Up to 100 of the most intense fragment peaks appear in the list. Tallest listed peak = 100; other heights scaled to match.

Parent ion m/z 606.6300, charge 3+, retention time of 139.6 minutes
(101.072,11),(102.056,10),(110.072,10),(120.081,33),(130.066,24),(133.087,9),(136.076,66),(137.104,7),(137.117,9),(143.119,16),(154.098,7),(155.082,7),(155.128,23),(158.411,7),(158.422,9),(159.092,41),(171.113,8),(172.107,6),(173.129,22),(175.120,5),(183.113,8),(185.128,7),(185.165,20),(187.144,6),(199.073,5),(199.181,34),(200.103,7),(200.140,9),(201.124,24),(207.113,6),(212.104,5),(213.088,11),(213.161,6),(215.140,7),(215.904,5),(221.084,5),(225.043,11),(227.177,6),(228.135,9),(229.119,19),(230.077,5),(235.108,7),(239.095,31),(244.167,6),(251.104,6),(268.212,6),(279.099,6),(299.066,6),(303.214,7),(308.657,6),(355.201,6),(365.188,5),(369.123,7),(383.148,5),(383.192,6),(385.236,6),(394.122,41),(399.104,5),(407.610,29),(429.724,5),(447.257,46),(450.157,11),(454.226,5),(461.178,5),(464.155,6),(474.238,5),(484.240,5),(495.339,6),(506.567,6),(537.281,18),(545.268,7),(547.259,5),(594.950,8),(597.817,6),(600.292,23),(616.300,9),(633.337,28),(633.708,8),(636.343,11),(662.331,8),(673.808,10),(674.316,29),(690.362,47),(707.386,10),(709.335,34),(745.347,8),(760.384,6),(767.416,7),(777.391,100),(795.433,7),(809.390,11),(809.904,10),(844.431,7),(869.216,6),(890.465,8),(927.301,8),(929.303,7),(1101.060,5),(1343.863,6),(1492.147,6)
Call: QASLADC(cam)LNHAVGFASR with an M+1 precursor
P(correct): 0.45
Could also be: Q(deam)ASLADC(cam)LNHAVGFASR 0.40
Either deamidation, or the instrument picked a heavier isotope.
Protein: Exportin-T (XPOT, O43592); Position in protein: 644-660; Organism: Homo sapiens; Observed mass: 1816.868 Da (M+1 peak)
Peak annotations (top candidate):
  101.072 a1
  110.072 Imm-H
  120.081 Imm-F
  172.107 a2
  175.120 y1
  200.103 b2
  228.135 internal AVG
  383.192 b4-NH3
  454.226 b5-NH3
  537.281 y5
  600.292 precursor-H2O^3+
  616.300 y11^2+
  636.343 y6
  673.808 y12^2+
  674.316 y12^2+ 13C
  690.362 y7-NH3
  707.386 y7
  709.335 y13^2+
  809.390 y15^2+
  844.431 y8

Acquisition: Sample from Homo sapiens. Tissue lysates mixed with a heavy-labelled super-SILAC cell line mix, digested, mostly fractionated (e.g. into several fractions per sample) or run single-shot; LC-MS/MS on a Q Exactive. The proteins were cleaved with trypsin. Fragmentation type: HCD.